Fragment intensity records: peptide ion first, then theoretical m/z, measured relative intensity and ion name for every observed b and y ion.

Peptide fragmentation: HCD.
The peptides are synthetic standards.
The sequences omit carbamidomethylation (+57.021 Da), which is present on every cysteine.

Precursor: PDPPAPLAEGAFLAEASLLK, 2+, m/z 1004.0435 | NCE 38
213.087,100 b2
310.140,50 b3
260.197,48 y2
147.113,45 y1
898.004,35 y18++
478.230,33 b5
1529.857,30 y15
531.350,29 y5
460.313,26 y4
731.430,23 y7
1119.641,22 y11
407.193,22 b4
1248.683,18 y12
1319.721,18 y13
660.393,15 y6
373.281,14 y3
844.514,13 y8
991.582,12 y9
1016.505,9 b11
1697.947,7 y17
1432.805,7 y14
765.432,6 y15++
1163.573,6 b12
759.404,5 b8

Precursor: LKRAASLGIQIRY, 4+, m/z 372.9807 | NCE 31
451.266,100 y3
579.325,83 y4
399.253,63 b8++
797.499,47 b8
338.182,40 y2
370.742,13 b7++
455.795,11 b9++
314.200,11 b6++
182.081,9 y1
627.394,8 b6
540.362,7 b5
740.478,4 b7
469.325,2 b4
692.409,1 y5
654.417,1 b12++
270.684,1 b5++
290.166,1 y4++
910.583,1 b9
226.137,1 y3++
749.430,1 y6

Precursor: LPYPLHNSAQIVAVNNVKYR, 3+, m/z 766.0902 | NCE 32
963.537,100 y8
561.291,99 b10++
1062.605,56 y9
793.432,56 y6
892.500,46 y7
1121.574,37 b10
962.032,33 y17++
617.833,30 b11++
211.144,23 b2
993.515,17 b9
856.963,17 y15++
1043.563,16 y18++
1175.690,16 y10
482.272,15 y8++
679.389,14 y5
466.277,14 y3
1234.658,13 b11
531.806,13 y9++
175.119,13 y1
446.754,12 y7++
667.367,12 b12++
374.207,11 b3
397.219,10 y6++
338.182,8 y2
721.403,8 b6
565.346,8 y4
497.261,6 b9++
1303.748,5 y11
702.885,5 b13++
588.348,4 y10++
913.505,3 y16++
788.434,3 y14++
1333.726,3 b12
471.260,3 b4
461.743,3 b8++
922.478,2 b8
835.446,2 b7

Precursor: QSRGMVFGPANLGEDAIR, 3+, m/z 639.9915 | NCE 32
660.331,100 y6
863.419,52 b8
887.458,30 y8
659.329,26 b6
773.415,25 y7
806.398,24 b7
175.119,18 y1
359.240,13 y3
528.278,13 y10++
958.495,13 y9
474.267,11 y4
1055.548,9 y10
480.740,9 b9++
603.310,8 y5
629.822,8 b12++
560.261,8 b5
630.323,7 y12++
432.213,7 b8++
1031.509,7 b10
516.258,6 b10++
1112.569,6 y11
1145.552,5 b11
288.203,4 y2
573.280,4 b11++
556.788,3 y11++
216.098,3 b2
429.220,2 b4
872.428,2 b17++
330.168,2 b6++
372.199,2 b3
280.634,2 b5++
658.332,2 b13++
960.472,1 b9
851.938,1 y16++

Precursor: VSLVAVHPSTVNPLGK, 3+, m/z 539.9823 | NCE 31
759.936,100 y15++
912.515,92 y9
659.878,91 y13++
716.420,75 y14++
159.113,68 y3++
610.343,58 y12++
187.108,56 b2
525.291,39 y10++
414.271,24 y4
147.113,22 y1
1049.574,19 y10
204.134,19 y2
300.192,13 b3
574.825,11 y11++
815.462,10 y8
456.761,10 y9++
528.314,8 y5
470.297,6 b5
408.235,4 y8++

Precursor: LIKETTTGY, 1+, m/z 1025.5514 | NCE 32
484.313,100 b4
799.383,94 y7
585.361,41 b5
686.408,20 b6
355.270,18 b3
340.150,16 y3
787.456,15 b7
227.175,15 b2
912.467,10 y8
844.477,9 b8
441.198,8 y4

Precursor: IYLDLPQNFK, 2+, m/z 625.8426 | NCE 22
974.531,100 y8
277.155,82 b2
633.336,73 y5
861.446,50 y7
505.266,25 b4
746.420,20 y6
618.350,17 b5
390.239,14 b3
1137.594,13 y9
487.769,11 y8++
569.301,11 y9++
408.224,3 y3
957.504,2 b8
294.181,2 y2
147.113,2 y1
536.283,1 y4
373.713,1 y6++
843.461,1 b7
1104.572,1 b9